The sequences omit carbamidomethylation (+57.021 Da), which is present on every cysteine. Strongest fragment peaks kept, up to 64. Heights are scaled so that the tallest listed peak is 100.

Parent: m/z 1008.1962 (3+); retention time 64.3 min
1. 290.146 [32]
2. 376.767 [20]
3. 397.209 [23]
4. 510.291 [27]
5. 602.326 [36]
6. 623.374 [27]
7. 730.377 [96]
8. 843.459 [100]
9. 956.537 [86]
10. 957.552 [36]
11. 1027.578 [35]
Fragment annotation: 290.15 y2; 602.33 y5; 730.38 y6; 843.46 y7; 956.54 y8; 1027.58 y9; 397.21 b4; 510.29 b5; 623.37 b6
ID: DAPILLLDEALSSVDAENEALIQQALDR
Est. probability: 90%
PTMs: none | Mass error: +5.3 ppm | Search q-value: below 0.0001 | Order taken from the database: D1-I4, L7-E19, Q24-L26, D27-R28

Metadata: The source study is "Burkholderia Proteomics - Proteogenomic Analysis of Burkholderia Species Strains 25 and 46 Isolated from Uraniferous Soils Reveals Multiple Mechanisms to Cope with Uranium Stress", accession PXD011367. The sample analysed here came from Burkholderia sp. H5.7(2011). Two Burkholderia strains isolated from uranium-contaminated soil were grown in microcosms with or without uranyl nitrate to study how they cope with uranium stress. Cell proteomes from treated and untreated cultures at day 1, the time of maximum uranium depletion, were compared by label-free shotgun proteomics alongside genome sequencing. Enzyme used for proteolysis: trypsin. These spectra were measured on Q Exactive.